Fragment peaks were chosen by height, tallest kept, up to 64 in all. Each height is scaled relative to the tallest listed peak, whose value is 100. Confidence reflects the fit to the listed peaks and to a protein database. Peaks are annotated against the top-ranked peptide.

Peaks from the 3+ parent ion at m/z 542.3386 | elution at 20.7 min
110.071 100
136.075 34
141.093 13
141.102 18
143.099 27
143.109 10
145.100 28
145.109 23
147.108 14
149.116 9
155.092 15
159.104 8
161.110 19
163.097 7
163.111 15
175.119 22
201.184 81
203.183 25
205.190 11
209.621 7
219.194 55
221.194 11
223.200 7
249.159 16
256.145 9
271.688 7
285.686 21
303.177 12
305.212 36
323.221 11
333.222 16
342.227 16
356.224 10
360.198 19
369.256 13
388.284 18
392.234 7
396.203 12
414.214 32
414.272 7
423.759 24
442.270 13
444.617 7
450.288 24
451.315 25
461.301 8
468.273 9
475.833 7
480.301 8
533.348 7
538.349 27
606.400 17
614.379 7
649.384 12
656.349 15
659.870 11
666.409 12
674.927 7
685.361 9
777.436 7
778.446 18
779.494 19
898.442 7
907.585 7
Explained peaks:
mz,ion
451.32,y1
538.35,y2
666.41,y3
779.49,y4
606.40,y5²⁺
674.93,y6²⁺
450.29,y6³⁺
414.21,b3
423.76,b4²⁺
480.30,b5²⁺
649.38,y3-NH3
396.20,b3-H2O
249.16,a2
110.07,imm. H
136.08,imm. Y
305.21,cleaved tag
Shortlist:
#1 YLHK(+304.21)LQSK(+304.21) (0.99)
Formula: C61[13C]14H125N19[15N]2O18
Calculated monoisotopic mass: 1623.9922 Da
Mass error: +1.1 ppm
Cleavages seen: 6 of 7
Order not fixed by the main ion series: Y1-L2

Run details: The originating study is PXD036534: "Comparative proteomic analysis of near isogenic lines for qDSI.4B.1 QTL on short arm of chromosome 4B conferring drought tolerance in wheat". Sample source (organism): Triticum aestivum. Near-isogenic wheat lines differing at the drought tolerance QTL qDSI.4B.1 on chromosome 4BS (tolerant versus susceptible isolines) were grown under well-watered or drought stress conditions, and flag leaves were sampled 7 days after anthesis. Leaf proteomes were compared by iTRAQ 8-plex labelling to find proteins behind the tolerance, with three biological replicates. The sample: strain: near-isogenic line pair qDSI.4B.1-8; material: flag leaf; time: 7 days after anthesis; fraction: 8. The proteins underwent trypsin digestion. The experiment used Q Exactive HF as its mass spectrometer.